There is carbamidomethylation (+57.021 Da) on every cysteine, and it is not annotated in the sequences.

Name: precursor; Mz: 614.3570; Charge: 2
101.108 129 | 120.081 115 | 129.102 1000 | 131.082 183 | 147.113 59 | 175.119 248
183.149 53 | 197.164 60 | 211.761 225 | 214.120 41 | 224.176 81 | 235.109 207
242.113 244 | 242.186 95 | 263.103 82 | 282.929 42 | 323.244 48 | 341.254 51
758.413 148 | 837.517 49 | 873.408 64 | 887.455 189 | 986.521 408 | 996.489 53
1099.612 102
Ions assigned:
175.119 → y(1)
758.413 → y(7)
887.455 → y(8)
986.521 → y(9)
1099.612 → y(10)
242.186 → b(2)
341.254 → b(3)
224.176 → b(2)-H2O
323.244 → b(3)-H2O
101.108 → a(1)
Best hit: KLVEGQEAVVR, 0.99
Elemental formula: C53H94N16O17
Matched intensity: 38%
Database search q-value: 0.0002
From protein: DNA starvation/stationary phase protection protein (H16_A3108, Q0K738)
Species: Cupriavidus necator
Stretches of unproven order: G5-V10

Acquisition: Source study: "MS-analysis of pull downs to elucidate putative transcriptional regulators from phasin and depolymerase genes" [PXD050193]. Taxon: Cupriavidus necator H16. Recorded for this sample: strain: Re2058/pCB113 (derived from H16); material: promoter pull-down eluate from crude protein extract; medium: mineral salts medium with canola oil and urea; treatment: promoter DNA pull-down. For digestion, trypsin was used. Instrument used: Q Exactive HF. Fragments with a clear isotope pattern were recalculated as singly charged ions.